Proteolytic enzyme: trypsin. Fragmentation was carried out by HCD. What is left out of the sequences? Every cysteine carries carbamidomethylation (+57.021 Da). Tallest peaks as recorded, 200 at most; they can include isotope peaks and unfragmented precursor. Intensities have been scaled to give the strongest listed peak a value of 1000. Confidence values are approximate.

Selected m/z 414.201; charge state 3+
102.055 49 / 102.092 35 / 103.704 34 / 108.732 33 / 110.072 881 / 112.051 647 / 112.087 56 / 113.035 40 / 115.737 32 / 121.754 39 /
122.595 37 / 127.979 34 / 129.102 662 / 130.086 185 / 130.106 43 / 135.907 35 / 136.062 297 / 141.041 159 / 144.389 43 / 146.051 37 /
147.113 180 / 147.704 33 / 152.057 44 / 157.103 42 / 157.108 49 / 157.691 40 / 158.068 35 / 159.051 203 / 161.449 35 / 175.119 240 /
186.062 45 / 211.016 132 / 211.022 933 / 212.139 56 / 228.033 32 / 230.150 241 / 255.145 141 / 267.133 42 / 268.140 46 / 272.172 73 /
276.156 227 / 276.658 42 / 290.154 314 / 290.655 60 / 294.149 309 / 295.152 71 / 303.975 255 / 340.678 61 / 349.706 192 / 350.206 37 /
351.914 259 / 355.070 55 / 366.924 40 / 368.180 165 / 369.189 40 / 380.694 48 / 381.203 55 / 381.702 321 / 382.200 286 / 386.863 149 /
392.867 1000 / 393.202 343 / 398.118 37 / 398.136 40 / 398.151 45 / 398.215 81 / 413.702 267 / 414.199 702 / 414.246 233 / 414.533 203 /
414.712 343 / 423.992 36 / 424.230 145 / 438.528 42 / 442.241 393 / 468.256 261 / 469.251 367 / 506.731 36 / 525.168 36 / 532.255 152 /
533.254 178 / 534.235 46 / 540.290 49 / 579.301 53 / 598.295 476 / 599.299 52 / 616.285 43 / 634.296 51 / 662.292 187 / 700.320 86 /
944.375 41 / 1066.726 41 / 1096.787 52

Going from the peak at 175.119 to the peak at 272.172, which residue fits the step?
The separation is 97.053, consistent with proline (P) at residue mass 97.053.

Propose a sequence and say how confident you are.
RSPTHEM[+15.9949]NPR
ID confidence: near certain

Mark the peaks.
- E immonium, 102.055
- H immonium, 110.072
- R-17 immonium, 112.087
- y1-18, 157.108
- y1, 175.119
- y2-17, 255.145
- y2, 272.172
- b5^2, 290.154
- b5^2 M+1, 290.655
- y3-17, 369.189
- parent-64^3, 392.867
- parent-64^3 M+1, 393.202
- parent^3, 414.199
- a4, 414.246
- parent^3 M+1, 414.533
- b4-18, 424.230
- b4, 442.241
- y4-64, 469.251
- y4, 533.254
- y9-17^2, 534.235
- b5, 579.301
- y5-64, 598.295
- y5-64 M+1, 599.299
- y5, 662.292

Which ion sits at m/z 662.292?
mz=662.292; ion=y5; description=the last 5 residues (EMNPR), charge 1+

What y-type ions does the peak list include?
y1, y2, y4 and y5.

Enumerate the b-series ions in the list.
b4 and b5.